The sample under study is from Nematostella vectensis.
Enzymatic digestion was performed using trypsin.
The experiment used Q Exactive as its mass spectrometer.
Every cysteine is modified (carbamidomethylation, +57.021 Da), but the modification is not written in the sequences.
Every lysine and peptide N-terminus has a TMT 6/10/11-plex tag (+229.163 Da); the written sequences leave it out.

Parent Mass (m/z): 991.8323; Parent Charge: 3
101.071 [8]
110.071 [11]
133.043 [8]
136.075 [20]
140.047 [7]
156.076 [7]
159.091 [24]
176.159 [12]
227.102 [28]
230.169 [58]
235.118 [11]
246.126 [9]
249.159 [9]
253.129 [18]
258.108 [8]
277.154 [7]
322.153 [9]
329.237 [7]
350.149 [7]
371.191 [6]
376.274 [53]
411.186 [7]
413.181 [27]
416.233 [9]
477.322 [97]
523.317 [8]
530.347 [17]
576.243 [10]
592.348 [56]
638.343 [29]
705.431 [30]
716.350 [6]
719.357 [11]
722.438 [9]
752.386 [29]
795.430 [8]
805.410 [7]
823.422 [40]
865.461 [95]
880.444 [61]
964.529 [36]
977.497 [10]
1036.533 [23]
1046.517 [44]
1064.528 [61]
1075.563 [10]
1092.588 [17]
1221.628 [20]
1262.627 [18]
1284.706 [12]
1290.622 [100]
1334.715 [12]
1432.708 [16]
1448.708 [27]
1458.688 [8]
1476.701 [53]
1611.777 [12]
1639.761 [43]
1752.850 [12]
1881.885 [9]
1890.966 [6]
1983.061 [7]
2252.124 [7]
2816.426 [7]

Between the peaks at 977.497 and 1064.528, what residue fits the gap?
Gap: 87.031 | Match: serine (S) | Residue mass: 87.032

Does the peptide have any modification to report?
None to report.

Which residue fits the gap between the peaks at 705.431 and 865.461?
The two peaks differ by 160.030; this matches cysteine (C) with carbamidomethylation, residue mass 160.031.

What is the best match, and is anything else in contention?
VGHDNAGPSPEWYLEQVCIDTK (confidence 0.99)

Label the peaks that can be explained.
101.071: Imm-Q, 110.071: Imm-H, 133.043: Imm-C(cam), 136.075: Imm-Y, 159.091: Imm-W, 227.102: int. PE, 230.169: cleaved tag, 249.159: int. YL-CO, 258.108: int. EQ, 277.154: int. YL, 322.153: int. WY-CO, 329.237: b1, 350.149: int. WY, 371.191: int. LEQ, 376.274: y1, 411.186: int. PSPE, 413.181: int. PEW, 477.322: y2, 523.317: b3, 576.243: int. PEWY, 592.348: y3, 638.343: b4, 705.431: y4, 752.386: b5, 795.430: a6, 805.410: b6-H2O, 823.422: b6, 865.461: y5, 880.444: b7, 964.529: y6, 977.497: b8, 1036.533: a9, 1046.517: b9-H2O, 1064.528: b9, 1075.563: y7-NH3, 1092.588: y7, 1221.628: y8, 1262.627: a11, 1290.622: b11, 1334.715: y9, 1448.708: a12, 1458.688: b12-H2O, 1476.701: b12, 1611.777: a13, 1639.761: b13, 1752.850: b14, 1881.885: b15

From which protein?
PLAT domain-containing protein (NEMVEDRAFT_v1g60205, A7RES4), residues 355 to 376.

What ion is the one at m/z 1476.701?
The m/z 1476.701 peak is b12, meaning the first 12 residues (VGHDNAGPSPEW), charge 1+.

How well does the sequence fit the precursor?
Expected m/z 991.8321; deviation +0.2 ppm.

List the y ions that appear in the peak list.
y1, y2, y3, y4, y5, y6, y7, y8 and y9.